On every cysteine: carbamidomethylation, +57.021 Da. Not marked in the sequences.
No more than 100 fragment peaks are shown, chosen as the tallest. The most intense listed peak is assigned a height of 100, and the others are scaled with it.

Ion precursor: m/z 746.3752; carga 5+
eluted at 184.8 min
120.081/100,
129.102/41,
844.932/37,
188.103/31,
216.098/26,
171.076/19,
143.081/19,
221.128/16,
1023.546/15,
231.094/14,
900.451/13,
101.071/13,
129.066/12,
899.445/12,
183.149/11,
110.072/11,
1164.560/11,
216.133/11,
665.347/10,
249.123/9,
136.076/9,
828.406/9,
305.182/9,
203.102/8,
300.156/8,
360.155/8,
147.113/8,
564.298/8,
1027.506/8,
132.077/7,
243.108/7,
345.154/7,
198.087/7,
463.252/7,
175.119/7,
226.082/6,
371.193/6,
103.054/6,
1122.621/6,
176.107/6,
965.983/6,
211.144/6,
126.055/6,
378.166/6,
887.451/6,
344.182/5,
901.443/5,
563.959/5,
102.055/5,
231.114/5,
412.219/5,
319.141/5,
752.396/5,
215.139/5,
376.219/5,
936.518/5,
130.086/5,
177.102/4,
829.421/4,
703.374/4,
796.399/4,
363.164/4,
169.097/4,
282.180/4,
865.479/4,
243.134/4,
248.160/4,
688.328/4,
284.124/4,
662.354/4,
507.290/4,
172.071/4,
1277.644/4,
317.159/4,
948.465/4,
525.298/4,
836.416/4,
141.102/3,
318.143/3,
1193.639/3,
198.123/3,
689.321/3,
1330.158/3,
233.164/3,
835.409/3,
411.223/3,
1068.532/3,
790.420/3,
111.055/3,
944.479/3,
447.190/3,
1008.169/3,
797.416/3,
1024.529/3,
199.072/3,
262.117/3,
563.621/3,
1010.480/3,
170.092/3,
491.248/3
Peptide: NTFTELFSKPIAENGFNQPADKLHQAYTTSAGTK as its M+1 isotope
Match confidence: 95%
Intensity explained: 75%
Backbone bonds with an ion: 19 of 33
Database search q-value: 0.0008
Protein's organism: Bordetella bronchiseptica
Order taken from the database: N1-T2, T4-K9, P10-F16, N17-Q18, A20-D21
Labelled peaks: 147.113 is y(1) +K, 248.160 is y(2) +T, 305.182 is y(3) +G, 376.219 is y(4) +A, 463.252 is y(5) +S, 564.298 is y(6) +T, 665.347 is y(7) +T, 828.406 is y(8) +Y, 899.445 is y(9) +A, 1027.506 is y(10) +Q, 1164.560 is y(11) +H, 1277.644 is y(12) +L, 703.374 is y(13)++ +K, 796.399 is y(15)++ +AD, 844.932 is y(16)++ +P, 563.621 is y(16)+++, 965.983 is y(18)++ +NQ, 1330.158 is y(25)++, 216.098 is b(2) +NT, 363.164 is b(3) +F, 1068.532 is b(9), 129.102 is y(1)-H2O, 130.086 is y(1)-NH3, 1010.480 is y(10)-NH3, 836.416 is y(16)-NH3++, 900.451 is y(17)-NH3++, 198.087 is b(2)-H2O, 199.072 is b(2)-NH3, 345.154 is b(3)-H2O, 447.190 is b(4)-NH3, 688.328 is b(6)-H2O, 689.321 is b(6)-NH3, 188.103 is a(2), 129.066 is AG internal, 141.102 is PA-CO internal, 169.097 is PA internal, 172.071 is NG internal, 183.149 is PI-CO internal, 198.123 is SK-H2O internal, 203.102 is TT internal, 211.144 is PI internal, 215.139 is EL-CO internal, 216.133 is SK internal, 221.128 is TF-CO internal, 231.114 is TF-H2O internal, 243.108 is NQ internal, 243.134 is EL internal, 249.123 is TF internal, 262.117 is FN internal, 282.180 is PIA internal, 284.124 is PAD internal, 319.141 is NGF internal, 344.182 is TEL internal, 360.155 is FTE-H2O internal, 378.166 is FTE internal, 411.223 is PIAE internal, 412.219 is PADK internal, 491.248 is FTEL internal, 525.298 is PADKL internal, 101.071 is immonium Q, 102.055 is immonium E, 110.072 is immonium H, 120.081 is immonium F, 136.076 is immonium Y, 563.959 is y(16)+++ isotope

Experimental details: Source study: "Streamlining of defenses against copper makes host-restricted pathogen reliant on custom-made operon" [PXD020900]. The biological material was derived from Bordetella bronchiseptica. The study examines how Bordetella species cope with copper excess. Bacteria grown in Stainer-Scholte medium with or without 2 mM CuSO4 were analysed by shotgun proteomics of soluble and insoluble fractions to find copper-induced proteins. The proteins had been digested by trypsin. Analysis was carried out on Q Exactive.